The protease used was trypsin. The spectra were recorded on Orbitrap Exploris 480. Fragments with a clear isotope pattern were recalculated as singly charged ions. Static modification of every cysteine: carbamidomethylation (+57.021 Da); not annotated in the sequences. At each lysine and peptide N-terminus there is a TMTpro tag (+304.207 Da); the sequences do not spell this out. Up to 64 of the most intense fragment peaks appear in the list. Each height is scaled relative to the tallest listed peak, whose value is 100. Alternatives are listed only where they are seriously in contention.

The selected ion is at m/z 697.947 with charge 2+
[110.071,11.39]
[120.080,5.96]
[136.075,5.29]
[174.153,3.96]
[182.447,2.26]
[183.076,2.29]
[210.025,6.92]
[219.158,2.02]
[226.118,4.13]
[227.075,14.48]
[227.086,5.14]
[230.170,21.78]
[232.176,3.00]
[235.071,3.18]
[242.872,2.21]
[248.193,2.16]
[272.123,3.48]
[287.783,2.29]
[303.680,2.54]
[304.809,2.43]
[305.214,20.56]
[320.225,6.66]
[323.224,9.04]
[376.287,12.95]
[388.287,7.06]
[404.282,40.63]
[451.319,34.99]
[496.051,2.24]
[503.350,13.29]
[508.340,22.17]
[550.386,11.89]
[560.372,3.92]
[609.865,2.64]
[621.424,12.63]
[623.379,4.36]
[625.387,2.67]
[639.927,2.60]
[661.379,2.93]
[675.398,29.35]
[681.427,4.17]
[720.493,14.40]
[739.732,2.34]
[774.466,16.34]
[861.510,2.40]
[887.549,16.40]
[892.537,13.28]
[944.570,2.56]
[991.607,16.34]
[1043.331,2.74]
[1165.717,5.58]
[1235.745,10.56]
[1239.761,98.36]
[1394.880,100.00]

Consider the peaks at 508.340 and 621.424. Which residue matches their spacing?
The distance between the peaks is 113.084, which fits the residue mass of leucine or isoleucine (L/I), 113.084.

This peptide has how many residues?
Length: 8 residues.

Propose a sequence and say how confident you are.
VVGDVLGK 0.99

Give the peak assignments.
internal VGD = 272.123 | whole tag = 305.214 | a1 = 376.287 | b1 = 404.282 | y1 = 451.319 | b2 = 503.350 | y2 = 508.340 | b3 = 560.372 | y3 = 621.424 | b4 = 675.398 | y4 = 720.493 | b5 = 774.466 | b6 = 887.549 | y6 = 892.537 | b7 = 944.570 | y7 = 991.607 | precursor = 1394.880

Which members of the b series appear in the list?
b1, b2, b3, b4, b5, b6 and b7.